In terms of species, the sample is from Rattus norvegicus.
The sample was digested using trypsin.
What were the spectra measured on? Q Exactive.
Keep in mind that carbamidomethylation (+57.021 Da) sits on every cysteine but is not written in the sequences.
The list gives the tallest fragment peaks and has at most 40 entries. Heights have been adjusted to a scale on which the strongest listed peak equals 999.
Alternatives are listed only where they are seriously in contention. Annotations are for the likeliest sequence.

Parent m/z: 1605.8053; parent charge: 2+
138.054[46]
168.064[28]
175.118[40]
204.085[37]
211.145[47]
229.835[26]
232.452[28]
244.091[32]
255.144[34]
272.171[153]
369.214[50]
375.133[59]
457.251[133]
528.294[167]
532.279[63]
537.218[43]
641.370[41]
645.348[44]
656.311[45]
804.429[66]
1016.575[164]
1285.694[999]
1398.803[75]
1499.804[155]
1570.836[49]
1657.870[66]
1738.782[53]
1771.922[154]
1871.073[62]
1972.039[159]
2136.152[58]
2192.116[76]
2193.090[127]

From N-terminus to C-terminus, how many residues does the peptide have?
The peptide is 30 residues long.

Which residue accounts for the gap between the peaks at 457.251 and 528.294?
It works out to 71.043, which fits alanine (A) (residue mass 71.037).

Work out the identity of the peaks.
175.12 (y_1), 272.17 (y_2), 457.25 (y_4), 528.29 (y_5), 641.37 (y_6), 804.43 (y_7), 1016.58 (y_9), 1285.69 (y_12), 1499.80 (y_14), 1570.84 (y_15), 1657.87 (y_16), 1771.92 (y_17), 1972.04 (y_19), 2192.12 (y_21), 375.13 (b_3), 656.31 (b_6), 255.14 (y_2-NH3), 211.15 (int PL), 244.09 (int NE), 369.21 (int PLAS)

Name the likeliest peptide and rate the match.
MNEPLASYLGYTVNSATIPGDVLYIAGQPR (confidence 0.99)

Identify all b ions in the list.
b3 and b6.